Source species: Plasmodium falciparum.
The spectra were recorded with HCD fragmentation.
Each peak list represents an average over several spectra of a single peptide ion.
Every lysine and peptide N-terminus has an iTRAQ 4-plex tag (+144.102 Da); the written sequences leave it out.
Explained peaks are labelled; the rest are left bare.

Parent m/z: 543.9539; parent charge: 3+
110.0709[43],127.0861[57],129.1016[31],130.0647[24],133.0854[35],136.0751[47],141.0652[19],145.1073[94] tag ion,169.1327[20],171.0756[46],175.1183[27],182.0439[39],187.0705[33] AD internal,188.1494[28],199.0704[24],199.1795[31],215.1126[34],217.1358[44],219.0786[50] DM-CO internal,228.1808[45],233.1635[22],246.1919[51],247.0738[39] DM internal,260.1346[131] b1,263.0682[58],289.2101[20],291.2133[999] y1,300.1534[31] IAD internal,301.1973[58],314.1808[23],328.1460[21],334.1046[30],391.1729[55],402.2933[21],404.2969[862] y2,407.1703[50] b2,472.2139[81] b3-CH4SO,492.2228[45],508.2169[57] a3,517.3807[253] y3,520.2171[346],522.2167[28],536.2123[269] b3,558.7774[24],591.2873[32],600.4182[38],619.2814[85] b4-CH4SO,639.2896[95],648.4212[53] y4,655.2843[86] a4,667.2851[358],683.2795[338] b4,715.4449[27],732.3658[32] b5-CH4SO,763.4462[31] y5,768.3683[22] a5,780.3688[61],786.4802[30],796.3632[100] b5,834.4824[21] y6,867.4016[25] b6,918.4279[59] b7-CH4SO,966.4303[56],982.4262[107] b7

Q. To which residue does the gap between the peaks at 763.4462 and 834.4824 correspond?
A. The gap is 71.0362, which matches alanine (A), residue mass 71.0371.

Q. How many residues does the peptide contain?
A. It has 11 residues.

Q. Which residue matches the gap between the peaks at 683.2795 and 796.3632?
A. The residue mass of leucine or isoleucine (L/I) is 113.0841, which matches the gap of 113.0837.

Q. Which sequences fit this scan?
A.
1. DM(+15.99)EFIADMLLK - 0.99

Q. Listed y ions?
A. y1, y2, y3, y4, y5 and y6.

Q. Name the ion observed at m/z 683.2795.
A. Assignment for m/z 683.2795: b4, i.e. the first 4 residues (DMEF), charge 1+.

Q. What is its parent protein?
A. Serine hydroxymethyltransferase (SHMT, Q8I566), residues 386 to 396.